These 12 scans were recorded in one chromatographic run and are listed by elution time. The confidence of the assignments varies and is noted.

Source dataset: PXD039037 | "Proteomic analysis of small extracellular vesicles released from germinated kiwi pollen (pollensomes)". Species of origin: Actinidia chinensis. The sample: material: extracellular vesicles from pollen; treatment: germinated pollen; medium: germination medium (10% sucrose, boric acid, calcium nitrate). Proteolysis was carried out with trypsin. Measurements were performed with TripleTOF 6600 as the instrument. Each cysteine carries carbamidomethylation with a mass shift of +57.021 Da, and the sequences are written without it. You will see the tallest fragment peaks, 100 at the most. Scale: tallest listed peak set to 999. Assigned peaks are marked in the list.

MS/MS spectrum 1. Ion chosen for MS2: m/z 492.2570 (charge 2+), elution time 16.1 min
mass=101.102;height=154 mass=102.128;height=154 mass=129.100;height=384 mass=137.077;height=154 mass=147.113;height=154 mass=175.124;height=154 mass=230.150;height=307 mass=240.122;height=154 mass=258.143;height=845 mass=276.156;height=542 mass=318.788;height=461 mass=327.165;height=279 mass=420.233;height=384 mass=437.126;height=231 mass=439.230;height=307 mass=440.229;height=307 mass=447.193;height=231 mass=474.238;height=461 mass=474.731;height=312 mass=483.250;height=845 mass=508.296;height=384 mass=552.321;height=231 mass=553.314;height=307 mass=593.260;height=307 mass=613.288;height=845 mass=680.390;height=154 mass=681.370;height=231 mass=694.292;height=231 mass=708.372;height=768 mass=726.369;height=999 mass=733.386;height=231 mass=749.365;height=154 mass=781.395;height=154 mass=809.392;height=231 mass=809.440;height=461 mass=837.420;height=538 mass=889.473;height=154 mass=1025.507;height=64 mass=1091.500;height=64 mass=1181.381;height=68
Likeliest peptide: unassigned

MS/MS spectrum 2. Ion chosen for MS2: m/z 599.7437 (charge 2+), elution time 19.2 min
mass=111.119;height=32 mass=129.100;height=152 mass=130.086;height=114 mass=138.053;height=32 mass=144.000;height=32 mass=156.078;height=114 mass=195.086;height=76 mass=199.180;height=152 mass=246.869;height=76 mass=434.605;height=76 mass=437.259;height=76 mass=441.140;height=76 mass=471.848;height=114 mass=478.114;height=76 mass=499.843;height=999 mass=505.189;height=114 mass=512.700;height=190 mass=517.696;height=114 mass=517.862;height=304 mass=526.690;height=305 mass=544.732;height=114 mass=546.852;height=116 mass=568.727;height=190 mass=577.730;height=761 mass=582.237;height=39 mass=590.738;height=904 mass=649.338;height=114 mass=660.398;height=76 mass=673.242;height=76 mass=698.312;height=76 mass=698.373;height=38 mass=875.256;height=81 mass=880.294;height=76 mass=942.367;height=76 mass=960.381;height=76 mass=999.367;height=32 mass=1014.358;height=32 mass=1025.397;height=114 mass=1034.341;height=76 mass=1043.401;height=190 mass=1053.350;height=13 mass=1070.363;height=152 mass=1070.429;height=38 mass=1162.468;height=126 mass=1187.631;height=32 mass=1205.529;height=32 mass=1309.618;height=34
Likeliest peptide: none found

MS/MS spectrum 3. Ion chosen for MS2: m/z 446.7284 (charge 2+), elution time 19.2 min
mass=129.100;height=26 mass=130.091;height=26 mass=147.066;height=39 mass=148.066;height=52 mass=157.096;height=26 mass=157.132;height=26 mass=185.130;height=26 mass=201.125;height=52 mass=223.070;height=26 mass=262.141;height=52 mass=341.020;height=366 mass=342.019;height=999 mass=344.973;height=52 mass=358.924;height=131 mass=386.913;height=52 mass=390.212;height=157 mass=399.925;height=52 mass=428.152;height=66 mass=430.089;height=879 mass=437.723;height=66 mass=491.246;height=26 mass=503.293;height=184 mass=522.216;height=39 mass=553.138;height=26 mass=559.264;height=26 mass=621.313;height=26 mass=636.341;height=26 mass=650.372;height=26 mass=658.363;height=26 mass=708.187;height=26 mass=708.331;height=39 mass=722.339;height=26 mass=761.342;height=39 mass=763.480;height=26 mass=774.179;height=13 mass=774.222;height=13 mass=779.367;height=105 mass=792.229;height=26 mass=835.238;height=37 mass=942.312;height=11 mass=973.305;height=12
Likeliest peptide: unassigned

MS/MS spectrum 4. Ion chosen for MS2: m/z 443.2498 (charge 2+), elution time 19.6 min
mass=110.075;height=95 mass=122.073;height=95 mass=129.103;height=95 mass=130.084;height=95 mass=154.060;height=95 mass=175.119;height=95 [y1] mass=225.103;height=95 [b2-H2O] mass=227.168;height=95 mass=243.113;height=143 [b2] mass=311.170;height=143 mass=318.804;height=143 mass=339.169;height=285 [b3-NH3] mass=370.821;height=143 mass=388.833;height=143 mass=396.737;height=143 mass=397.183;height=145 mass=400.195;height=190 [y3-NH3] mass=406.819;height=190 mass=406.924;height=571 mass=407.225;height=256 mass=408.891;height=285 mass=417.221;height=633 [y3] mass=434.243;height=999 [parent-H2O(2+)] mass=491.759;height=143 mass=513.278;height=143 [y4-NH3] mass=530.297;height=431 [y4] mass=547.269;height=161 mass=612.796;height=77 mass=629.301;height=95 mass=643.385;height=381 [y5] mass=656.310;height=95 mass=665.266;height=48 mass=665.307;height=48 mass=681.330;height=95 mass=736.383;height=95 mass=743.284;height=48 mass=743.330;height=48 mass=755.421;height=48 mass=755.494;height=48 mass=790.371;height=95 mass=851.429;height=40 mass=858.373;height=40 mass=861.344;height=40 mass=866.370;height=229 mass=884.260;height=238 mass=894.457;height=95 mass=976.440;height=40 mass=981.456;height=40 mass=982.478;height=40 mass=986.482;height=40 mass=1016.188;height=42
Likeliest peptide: QNLLNQR
P(correct): 0.65

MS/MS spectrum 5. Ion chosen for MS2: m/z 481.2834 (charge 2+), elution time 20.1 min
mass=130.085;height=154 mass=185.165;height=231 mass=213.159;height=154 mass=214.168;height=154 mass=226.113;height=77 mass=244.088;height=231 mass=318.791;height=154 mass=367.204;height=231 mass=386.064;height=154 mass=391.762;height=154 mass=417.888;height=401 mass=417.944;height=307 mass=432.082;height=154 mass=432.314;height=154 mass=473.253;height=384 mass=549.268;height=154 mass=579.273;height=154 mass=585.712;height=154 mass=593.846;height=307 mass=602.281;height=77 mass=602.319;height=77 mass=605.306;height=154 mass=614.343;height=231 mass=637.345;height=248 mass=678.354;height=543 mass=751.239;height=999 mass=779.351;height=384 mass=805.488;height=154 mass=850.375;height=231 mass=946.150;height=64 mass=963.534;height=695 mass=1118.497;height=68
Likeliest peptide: unidentified

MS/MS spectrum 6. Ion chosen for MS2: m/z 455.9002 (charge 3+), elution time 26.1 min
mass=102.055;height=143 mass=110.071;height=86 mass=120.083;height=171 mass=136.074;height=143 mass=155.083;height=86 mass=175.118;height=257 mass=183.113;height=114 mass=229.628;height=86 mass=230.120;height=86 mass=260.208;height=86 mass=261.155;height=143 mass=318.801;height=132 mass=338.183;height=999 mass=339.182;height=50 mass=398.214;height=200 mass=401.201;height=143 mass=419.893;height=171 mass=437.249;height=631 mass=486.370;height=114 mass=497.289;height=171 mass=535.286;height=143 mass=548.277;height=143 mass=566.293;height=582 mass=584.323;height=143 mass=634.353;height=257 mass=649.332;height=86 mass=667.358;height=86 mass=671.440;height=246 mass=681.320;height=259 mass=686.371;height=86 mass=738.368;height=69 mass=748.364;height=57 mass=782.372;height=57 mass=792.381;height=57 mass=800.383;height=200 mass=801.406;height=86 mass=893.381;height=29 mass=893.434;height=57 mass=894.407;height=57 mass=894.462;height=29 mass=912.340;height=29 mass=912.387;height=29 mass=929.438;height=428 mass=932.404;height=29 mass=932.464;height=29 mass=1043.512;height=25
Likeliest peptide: no peptide assigned

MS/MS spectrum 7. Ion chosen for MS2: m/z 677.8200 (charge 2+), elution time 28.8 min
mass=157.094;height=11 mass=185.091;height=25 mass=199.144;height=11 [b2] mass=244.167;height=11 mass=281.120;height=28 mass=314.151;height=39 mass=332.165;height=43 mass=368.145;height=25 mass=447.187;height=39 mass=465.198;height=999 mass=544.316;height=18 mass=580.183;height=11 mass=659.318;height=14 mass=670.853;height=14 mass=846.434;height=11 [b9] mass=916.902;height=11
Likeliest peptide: VVGGFESVACDSK
P(correct): 0.25

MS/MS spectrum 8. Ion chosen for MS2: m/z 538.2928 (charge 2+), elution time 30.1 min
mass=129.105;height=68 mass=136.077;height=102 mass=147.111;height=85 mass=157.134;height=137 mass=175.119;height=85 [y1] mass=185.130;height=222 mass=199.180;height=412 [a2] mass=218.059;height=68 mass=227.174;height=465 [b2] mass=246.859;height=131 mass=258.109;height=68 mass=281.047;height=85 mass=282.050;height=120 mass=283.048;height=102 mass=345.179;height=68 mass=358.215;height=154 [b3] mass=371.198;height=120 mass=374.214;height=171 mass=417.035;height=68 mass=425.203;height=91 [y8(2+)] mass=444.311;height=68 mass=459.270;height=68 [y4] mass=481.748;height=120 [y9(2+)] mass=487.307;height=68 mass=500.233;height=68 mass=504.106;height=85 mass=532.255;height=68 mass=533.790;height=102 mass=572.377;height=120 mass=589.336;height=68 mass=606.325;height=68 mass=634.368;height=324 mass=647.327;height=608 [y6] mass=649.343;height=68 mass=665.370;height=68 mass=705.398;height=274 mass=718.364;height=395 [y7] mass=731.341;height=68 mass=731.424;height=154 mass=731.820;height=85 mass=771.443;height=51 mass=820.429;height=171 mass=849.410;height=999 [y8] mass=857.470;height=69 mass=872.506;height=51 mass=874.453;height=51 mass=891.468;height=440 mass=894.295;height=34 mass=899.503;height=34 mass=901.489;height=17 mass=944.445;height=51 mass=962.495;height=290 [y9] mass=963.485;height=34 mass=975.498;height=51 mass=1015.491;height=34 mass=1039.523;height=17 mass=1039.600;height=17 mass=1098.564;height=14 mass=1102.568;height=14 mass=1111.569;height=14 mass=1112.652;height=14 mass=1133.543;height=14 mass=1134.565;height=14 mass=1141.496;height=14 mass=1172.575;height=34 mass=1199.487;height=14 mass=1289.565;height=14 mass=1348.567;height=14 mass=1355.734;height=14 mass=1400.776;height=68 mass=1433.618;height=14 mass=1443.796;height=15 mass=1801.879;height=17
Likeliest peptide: LLMAGMNVAR
P(correct): 0.90

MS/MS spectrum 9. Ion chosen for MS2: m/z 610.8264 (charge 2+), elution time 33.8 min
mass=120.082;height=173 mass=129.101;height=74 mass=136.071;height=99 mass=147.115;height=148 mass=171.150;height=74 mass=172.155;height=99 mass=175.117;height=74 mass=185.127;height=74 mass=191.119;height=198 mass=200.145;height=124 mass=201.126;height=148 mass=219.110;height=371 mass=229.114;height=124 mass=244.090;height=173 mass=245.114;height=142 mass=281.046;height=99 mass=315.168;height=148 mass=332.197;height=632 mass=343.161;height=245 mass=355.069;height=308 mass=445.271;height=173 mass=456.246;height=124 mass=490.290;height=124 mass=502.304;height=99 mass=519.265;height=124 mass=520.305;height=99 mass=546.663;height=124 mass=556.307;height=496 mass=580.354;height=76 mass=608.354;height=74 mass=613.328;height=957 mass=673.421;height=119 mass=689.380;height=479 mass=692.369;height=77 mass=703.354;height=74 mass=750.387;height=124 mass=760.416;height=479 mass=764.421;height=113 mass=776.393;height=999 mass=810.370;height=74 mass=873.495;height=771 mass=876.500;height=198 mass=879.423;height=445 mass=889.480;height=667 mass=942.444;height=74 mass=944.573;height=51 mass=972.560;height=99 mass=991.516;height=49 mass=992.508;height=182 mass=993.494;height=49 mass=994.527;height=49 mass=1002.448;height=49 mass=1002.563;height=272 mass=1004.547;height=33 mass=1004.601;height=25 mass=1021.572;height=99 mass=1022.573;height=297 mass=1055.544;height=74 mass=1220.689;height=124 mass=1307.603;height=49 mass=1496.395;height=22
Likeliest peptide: no peptide assigned

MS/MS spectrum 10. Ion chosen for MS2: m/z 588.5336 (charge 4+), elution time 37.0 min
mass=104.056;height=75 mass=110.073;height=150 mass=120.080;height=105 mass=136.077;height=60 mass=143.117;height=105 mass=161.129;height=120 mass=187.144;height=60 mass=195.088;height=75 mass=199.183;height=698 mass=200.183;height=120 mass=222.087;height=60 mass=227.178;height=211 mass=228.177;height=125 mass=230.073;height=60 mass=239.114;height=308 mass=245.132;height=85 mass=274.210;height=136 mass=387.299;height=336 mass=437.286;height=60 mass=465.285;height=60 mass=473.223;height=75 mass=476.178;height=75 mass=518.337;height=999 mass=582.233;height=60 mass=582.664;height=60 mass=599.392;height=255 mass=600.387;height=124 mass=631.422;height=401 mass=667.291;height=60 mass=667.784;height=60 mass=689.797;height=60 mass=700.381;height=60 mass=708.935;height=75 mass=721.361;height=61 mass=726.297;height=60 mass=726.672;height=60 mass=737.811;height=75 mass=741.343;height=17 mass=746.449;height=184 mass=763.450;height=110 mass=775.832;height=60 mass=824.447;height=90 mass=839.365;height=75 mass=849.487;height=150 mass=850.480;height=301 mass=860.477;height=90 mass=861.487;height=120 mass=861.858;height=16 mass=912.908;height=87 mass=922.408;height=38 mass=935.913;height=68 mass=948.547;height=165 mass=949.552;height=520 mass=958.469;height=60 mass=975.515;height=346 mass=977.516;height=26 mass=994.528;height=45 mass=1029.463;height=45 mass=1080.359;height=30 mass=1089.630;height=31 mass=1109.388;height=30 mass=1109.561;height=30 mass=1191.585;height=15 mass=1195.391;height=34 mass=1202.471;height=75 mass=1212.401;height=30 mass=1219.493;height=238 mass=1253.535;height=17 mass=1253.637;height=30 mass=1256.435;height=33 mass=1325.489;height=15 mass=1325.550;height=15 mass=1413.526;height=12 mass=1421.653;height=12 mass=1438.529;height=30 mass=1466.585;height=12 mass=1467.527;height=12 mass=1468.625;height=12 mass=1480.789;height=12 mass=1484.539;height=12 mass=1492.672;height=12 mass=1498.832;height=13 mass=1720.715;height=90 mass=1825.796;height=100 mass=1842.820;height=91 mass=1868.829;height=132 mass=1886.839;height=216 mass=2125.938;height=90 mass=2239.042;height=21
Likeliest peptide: unidentified

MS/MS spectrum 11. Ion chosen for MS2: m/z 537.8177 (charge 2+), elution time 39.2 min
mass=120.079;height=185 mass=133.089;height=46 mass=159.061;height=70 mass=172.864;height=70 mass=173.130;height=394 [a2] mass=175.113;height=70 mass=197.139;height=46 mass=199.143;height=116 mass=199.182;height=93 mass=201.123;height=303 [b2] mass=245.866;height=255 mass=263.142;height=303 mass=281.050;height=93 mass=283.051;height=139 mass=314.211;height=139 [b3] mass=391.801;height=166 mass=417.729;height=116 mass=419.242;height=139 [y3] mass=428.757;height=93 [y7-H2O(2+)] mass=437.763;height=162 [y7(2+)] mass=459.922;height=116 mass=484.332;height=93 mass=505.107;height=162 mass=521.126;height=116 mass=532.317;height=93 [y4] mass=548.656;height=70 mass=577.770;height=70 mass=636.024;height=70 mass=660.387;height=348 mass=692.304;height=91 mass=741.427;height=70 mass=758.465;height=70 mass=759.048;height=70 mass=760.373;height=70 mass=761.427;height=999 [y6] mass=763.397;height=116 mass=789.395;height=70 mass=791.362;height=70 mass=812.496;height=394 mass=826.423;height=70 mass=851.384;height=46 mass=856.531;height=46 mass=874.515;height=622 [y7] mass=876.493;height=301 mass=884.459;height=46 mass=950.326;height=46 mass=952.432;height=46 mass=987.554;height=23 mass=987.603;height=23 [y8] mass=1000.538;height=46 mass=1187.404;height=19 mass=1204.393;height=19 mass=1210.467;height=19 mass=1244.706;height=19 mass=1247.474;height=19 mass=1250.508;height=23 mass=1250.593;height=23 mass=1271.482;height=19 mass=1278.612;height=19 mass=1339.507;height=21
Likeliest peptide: SLLQTLLMR
P(correct): 0.50

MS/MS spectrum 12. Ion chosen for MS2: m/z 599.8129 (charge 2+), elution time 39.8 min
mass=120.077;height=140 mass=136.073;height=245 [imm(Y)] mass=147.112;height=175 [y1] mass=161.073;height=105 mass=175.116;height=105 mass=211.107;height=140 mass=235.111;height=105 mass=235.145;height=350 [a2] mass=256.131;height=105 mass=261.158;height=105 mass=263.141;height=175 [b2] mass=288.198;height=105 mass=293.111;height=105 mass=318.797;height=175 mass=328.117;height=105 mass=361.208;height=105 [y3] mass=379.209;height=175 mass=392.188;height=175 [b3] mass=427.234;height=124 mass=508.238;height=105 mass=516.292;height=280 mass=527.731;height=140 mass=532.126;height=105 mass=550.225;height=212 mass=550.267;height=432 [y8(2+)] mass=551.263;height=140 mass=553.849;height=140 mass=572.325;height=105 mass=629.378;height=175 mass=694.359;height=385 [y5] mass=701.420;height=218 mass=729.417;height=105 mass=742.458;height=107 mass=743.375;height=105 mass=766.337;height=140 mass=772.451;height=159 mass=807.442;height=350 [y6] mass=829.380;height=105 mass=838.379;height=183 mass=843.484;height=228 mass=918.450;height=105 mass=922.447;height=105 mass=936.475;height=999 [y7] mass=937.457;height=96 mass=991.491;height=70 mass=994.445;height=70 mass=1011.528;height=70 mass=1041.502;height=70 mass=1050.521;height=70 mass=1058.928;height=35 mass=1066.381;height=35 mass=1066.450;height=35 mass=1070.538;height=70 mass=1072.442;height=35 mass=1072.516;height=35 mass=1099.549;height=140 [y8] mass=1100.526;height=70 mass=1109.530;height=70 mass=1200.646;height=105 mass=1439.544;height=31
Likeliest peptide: VYELFWDVK
P(correct): 0.80